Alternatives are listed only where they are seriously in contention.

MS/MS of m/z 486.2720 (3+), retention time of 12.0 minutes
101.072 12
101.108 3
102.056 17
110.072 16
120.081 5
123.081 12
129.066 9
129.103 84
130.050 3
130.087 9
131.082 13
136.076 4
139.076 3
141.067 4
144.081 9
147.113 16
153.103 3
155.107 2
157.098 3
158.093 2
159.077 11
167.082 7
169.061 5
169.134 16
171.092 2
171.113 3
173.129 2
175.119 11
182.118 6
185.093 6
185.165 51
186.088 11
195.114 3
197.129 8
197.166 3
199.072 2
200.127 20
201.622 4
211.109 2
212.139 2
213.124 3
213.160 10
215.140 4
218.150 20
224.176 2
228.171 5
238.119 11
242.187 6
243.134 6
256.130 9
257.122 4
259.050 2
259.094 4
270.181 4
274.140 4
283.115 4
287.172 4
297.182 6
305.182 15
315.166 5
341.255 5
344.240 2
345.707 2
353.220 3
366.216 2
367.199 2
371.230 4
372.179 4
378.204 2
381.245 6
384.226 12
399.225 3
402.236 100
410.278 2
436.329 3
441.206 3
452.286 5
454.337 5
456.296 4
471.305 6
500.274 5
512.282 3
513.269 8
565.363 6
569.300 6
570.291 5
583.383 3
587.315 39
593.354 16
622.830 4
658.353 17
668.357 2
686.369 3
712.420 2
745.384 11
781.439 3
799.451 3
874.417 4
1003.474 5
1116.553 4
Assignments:
| m/z | ion |
|---|---|
| 402.236 | y4 |
| 129.103 | y1-18 |
| 185.165 | a2 |
| 587.315 | y6 |
| 218.150 | y2 |
| 102.056 | E immonium |
| 658.353 | y7 |
| 147.113 | y1 |
| 305.182 | y3 |
| 131.082 | int. SA-28 |
| 384.226 | y4-18 |
| 101.072 | Q immonium |
| 186.088 | int. GQ |
| 159.077 | int. SA |
| 745.384 | y8 |
| 238.119 | int. PSA-18 |
| 213.160 | b2 |
| 129.066 | int. AG |
| 130.087 | y1-17 |
| 256.130 | int. PSA |
| 513.269 | y5-17 |
| 167.082 | int. PS-18 |
| 243.134 | int. LE |
| 185.093 | int. PS |
| 569.300 | y6-18 |
| 242.187 | int. KL |
| 228.171 | int. VK |
| 1003.474 | y10 |
| 341.255 | b3 |
| 454.337 | b4 |
| 570.291 | y6-17 |
| 500.274 | int. KLEE |
| 215.140 | int. LE-28 |
| 201.622 | y4(2+) |
| 372.179 | int. LEE |
| 141.067 | int. SA-18 |
| 287.172 | y3-18 |
| 371.230 | int. KLE |
| 622.830 | y12(2+) |
| 1116.553 | y11 |
| 257.122 | int. AGQ |
| 259.094 | int. EE |
| 512.282 | y5-18 |
| 157.098 | int. PS-28 |
| 799.451 | b7 |
| 436.329 | b4-18 |
| 101.108 | K immonium |
| 353.220 | int. KLE-18 |
| 583.383 | b5 |
| 712.420 | b6 |
| 158.093 | int. GQ-28 |
Leading candidate: LVKLEESAGQPSAK (99%)
PTMs: none
Chemical formula: C63H109N17O22
Calculated mass: 1455.7933 Da
Mass error: +0.6 ppm
Cleavages seen: 11 of 13
From protein: Putative Tol-Pal system protein YbgF (NITMOv2_3693, A0A0K2GGJ8)
Protein's organism: Nitrospira moscoviensis
Precursor neutral mass: 1455.794 Da

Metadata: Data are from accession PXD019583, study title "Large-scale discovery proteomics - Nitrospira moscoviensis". Material from Nitrospira moscoviensis was analysed. The enzyme used for digestion was trypsin. For these measurements the instrument was Q Exactive.